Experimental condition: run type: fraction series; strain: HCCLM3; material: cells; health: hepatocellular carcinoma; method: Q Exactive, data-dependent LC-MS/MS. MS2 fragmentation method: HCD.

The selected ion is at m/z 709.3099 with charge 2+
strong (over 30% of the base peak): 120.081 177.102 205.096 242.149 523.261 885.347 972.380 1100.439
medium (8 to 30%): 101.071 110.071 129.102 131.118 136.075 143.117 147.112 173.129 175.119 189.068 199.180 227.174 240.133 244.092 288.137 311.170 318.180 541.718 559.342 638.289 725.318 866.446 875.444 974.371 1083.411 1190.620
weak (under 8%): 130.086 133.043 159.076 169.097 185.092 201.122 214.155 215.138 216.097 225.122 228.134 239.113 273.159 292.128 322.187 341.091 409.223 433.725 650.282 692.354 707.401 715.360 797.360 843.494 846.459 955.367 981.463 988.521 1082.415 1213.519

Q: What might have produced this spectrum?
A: GFLQSC(+57.02)SDNSFR
Confidence: confident

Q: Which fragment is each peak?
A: imm Q 101.07, imm F 120.08, imm C(cam) 133.04, y1 175.12, a2 177.10, b2 205.10, internal LQ-CO 214.16, internal QS 216.10, internal LQ 242.15, b3 318.18, y2 322.19, y3 409.22, y4 523.26, y9-H2O²⁺ 541.72, y5 638.29, y6 725.32, y7 885.35, y8 972.38, y9-NH3 1083.41, y9 1100.44, y10 1213.52

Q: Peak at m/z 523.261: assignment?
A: The signal at m/z 523.261 is annotated y4: the last 4 residues (NSFR), charge 1+.